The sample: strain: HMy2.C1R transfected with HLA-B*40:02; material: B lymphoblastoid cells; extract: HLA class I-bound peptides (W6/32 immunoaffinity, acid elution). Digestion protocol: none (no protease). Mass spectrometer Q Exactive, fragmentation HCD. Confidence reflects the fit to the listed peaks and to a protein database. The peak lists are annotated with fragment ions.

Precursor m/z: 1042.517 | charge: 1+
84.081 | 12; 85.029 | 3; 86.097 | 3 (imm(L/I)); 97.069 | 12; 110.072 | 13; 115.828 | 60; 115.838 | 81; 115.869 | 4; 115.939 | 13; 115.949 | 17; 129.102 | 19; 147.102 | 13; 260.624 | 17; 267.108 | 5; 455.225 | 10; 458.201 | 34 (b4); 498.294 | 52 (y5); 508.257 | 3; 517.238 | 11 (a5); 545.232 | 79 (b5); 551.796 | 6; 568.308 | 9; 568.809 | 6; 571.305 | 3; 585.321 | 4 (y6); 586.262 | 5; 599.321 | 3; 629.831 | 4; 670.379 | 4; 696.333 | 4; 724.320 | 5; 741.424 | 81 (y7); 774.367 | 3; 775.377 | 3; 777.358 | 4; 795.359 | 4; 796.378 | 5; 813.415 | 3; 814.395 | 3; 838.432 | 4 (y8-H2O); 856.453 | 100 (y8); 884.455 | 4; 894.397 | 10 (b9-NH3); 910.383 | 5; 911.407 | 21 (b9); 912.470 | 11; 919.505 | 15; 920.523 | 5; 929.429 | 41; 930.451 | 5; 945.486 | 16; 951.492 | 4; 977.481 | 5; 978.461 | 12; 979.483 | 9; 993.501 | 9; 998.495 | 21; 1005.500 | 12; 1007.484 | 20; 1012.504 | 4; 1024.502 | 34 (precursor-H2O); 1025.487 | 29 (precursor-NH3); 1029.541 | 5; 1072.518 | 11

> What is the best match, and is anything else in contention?
GEDRSPPTAL
ID confidence: confident, 99%
Other possibilities: none close

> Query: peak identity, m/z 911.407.
The signal at m/z 911.407 corresponds to b9, namely the first 9 residues (GEDRSPPTA), charge 1+.